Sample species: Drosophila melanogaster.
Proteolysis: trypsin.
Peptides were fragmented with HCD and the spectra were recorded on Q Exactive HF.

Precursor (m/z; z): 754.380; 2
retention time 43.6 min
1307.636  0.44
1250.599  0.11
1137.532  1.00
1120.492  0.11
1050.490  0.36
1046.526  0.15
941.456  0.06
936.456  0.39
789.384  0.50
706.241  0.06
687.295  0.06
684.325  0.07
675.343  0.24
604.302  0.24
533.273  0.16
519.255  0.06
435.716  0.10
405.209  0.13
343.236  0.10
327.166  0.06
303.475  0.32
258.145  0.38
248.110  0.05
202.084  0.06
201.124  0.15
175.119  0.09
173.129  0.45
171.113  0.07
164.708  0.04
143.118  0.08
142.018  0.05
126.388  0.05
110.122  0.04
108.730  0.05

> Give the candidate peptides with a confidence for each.
SIGLSNFNAAQTER
Confidence: 99%

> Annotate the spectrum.
y10 1137.532 | y7 789.384 | a2 173.129 | y12 1307.636 | y8 936.456 | b3 258.145 | y9 1050.490 | y5 604.302 | y6 675.343 | y4 533.273 | b2 201.124 | y3 405.209 | y10-NH3 1120.492 | y11 1250.599 | y1 175.119 | int IG-CO 143.118 | int IG 171.113 | int SN 202.084

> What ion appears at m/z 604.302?
The peak at m/z 604.302 is assigned to y5, which represents the last 5 residues (AQTER), charge 1+.

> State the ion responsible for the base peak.
It is y10 at m/z 1137.532: the last 10 residues (SNFNAAQTER), charge 1+.

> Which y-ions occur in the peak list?
y1, y3, y4, y5, y6, y7, y8, y9, y10, y11 and y12.

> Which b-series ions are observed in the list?
b2 and b3.